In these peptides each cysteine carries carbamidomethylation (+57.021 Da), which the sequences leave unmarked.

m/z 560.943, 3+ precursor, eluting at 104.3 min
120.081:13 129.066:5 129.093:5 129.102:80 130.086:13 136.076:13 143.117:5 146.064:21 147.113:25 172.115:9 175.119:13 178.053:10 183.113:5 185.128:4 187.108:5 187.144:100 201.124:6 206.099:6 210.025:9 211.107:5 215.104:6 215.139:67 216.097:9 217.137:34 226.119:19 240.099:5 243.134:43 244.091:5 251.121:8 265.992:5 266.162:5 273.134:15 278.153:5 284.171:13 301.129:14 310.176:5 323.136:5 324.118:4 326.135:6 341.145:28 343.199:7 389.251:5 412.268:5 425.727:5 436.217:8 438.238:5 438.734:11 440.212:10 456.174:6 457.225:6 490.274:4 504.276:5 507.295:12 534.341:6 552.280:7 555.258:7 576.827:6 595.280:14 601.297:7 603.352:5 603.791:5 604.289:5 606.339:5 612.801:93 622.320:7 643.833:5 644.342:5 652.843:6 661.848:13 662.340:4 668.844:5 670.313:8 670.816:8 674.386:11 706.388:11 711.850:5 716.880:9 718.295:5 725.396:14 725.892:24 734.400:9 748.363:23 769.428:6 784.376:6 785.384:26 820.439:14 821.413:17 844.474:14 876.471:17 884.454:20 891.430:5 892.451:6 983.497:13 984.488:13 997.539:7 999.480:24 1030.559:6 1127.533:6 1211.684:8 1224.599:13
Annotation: 147.113 = y(1)+ +K; 278.153 = y(2)+ +M; 507.295 = y(4)+ +KT; 622.320 = y(5)+ +D; 785.384 = y(6)+ +Y; 884.454 = y(7)+ +V; 999.480 = y(8)+ +D; 1127.533 = y(9)+ +Q; 1224.599 = y(10)+ +P; 612.801 = y(10)++; 670.313 = y(11)++ +D; 784.376 = y(13)++ +EV; 243.134 = b(2)+ +IE; 457.225 = b(4)+ +VD; 129.102 = y(1)-H2O+; 130.086 = y(1)-NH3+; 490.274 = y(4)-NH3+; 603.791 = y(10)-H2O++; 604.289 = y(10)-NH3++; 215.139 = a(2)+; 341.145 = internal-DPQ; 440.212 = internal-VDPQ; 456.174 = internal-DPQD; 136.076 = immonium Y; 670.816 = y(11)++ M+1
First choice: IEVDPQDVYDKTMK 0.99
Mods: none; Elemental formula: C73H117N17O26S; Calculated mass: 1679.8076 Da; Matched intensity: 41%; Backbone bonds with an ion: 12 of 13; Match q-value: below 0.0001; Precursor neutral mass: 1679.807 Da

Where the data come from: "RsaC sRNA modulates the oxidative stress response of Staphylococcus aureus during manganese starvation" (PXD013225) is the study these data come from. Source species: Staphylococcus aureus. Cleavage enzyme: trypsin.